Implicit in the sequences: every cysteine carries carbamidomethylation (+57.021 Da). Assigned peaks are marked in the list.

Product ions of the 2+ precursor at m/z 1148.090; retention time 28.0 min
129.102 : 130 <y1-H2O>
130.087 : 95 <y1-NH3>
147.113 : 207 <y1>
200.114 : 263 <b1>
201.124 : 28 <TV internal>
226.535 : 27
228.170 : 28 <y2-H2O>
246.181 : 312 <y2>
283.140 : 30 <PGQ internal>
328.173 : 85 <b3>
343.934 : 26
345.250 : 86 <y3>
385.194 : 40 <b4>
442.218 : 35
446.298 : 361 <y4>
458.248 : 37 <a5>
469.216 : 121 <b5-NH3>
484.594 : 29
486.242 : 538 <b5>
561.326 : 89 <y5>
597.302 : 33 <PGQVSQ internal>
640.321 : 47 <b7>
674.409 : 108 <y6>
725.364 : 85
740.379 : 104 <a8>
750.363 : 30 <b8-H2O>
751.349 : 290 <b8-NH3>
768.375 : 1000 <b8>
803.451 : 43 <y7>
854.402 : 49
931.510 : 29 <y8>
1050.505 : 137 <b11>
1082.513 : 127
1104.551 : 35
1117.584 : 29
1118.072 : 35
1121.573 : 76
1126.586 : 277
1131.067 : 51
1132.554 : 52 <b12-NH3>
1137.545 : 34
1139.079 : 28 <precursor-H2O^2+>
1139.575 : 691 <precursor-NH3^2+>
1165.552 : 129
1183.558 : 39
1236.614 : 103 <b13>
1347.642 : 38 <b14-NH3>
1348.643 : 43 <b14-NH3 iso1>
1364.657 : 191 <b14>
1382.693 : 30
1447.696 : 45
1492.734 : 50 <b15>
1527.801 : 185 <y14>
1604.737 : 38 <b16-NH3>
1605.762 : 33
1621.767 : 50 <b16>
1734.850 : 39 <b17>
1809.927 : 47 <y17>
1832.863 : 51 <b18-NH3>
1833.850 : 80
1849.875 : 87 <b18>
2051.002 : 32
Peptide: [Carbamyl]-RGAGTPGQPGQVSQQELDTVVK
Match confidence: good, 85%
Next best: something else (speculative, 15%)
Modifications: carbamylation on the N-terminus
Formula: C95H159N31O35
Explained intensity: 82%
Bond coverage: 16 of 21
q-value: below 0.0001
Protein match: Protein ERGIC-53 (Lman1, Q9D0F3)
Measured neutral mass: 2294.165 Da

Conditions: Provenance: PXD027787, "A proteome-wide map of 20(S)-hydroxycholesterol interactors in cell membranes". Source species: Mus musculus. Sample conditions: strain: NIH3T3; material: cell lysate; extract: biotinylated 20(S)-hydroxycholesterol probe pulldown. Enzyme used for proteolysis: trypsin. The fragmentation method was HCD.